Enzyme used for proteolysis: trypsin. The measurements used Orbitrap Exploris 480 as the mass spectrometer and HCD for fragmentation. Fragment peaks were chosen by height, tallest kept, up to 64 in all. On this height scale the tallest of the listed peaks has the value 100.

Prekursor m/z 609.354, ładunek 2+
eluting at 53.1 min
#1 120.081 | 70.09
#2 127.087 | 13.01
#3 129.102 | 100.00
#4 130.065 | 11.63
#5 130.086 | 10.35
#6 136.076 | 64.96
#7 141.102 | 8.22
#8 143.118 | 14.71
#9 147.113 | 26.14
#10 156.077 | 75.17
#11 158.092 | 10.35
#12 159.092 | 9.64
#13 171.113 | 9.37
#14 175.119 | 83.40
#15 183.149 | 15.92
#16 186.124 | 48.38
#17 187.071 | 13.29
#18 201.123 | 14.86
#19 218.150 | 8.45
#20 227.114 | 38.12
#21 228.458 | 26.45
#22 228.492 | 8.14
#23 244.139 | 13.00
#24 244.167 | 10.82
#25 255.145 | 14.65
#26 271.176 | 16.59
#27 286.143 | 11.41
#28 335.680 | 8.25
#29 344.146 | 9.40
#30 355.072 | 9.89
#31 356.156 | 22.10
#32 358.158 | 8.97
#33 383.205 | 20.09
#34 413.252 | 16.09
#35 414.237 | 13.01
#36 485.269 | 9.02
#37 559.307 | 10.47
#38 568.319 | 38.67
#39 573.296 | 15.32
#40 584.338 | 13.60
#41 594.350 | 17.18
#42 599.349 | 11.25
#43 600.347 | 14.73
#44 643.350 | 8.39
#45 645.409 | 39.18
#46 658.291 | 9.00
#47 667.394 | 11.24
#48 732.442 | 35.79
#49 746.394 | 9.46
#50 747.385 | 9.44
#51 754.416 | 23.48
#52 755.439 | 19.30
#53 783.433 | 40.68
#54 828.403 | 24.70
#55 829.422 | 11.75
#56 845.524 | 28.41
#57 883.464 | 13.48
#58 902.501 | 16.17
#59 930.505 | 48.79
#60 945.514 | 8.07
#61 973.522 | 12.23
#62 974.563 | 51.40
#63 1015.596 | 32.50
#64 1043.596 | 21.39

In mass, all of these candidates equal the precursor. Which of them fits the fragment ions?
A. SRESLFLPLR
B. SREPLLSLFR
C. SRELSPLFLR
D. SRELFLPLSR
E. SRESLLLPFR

Best fit: C
The b and y ion matches total 8 for A, 6 for B, 11 for C, 6 for D and 7 for E.

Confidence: 0.99
Matched peaks: 120.081 [imm. F]; 158.092 [y1-NH3]; 175.119 [y1]; 227.114 [b2-NH3]; 244.139 [b2]; 271.176 [y2-NH3]; 335.680 [b6++]; 356.156 [b3-NH3]; 573.296 [b5]; 600.347 [precursor-H2O++]; 645.409 [y5]; 732.442 [y6]; 755.439 [a7]; 783.433 [b7]; 845.524 [y7]; 930.505 [b8]; 974.563 [y8]; 1015.596 [a9]; 1043.596 [b9]